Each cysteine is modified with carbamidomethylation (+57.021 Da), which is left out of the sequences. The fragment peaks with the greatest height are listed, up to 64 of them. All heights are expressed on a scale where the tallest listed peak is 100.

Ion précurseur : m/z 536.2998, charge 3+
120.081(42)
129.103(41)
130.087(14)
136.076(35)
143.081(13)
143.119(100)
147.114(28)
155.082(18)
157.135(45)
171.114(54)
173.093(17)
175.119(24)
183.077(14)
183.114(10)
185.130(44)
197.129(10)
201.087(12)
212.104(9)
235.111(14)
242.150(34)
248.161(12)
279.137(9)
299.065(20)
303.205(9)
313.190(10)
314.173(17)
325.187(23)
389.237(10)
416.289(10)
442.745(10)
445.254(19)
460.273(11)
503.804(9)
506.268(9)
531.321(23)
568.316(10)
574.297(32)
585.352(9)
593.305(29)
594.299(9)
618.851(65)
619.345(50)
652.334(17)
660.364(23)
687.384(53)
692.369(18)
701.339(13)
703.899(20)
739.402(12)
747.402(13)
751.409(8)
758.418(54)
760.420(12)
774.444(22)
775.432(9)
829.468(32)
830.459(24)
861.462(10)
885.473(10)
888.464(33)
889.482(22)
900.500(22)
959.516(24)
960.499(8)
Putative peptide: EAGITEK[Dimethyl]VVFEQTK, 90%
Error: +10.1 ppm
Matched intensity: 22%
Backbone bonds with an ion: 8 of 13
Observed mass: 1605.878 Da
Residues whose order the peaks leave open: E1-A2, G3-I4, K7-V8, F10-Q12
Labelled peaks:
147.11,y(1)
248.16,y(2)
652.33,y(5)
751.41,y(6)
503.80,y(8)++
568.32,y(9)++
618.85,y(10)++
703.90,y(12)++
201.09,b(2)
129.10,y(1)-H2O
130.09,y(1)-NH3
183.08,b(2)-H2O
739.40,b(7)-H2O
173.09,a(2)
120.08,F immonium

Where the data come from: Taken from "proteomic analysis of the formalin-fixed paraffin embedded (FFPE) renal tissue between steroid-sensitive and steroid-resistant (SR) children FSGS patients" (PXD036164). Species sampled: Homo sapiens. Experimental condition: material: kidney biopsy, formalin-fixed paraffin-embedded; clinical group: focal segmental glomerulosclerosis (children). Protease used: trypsin. Run on Q Exactive HF, fragmented with HCD.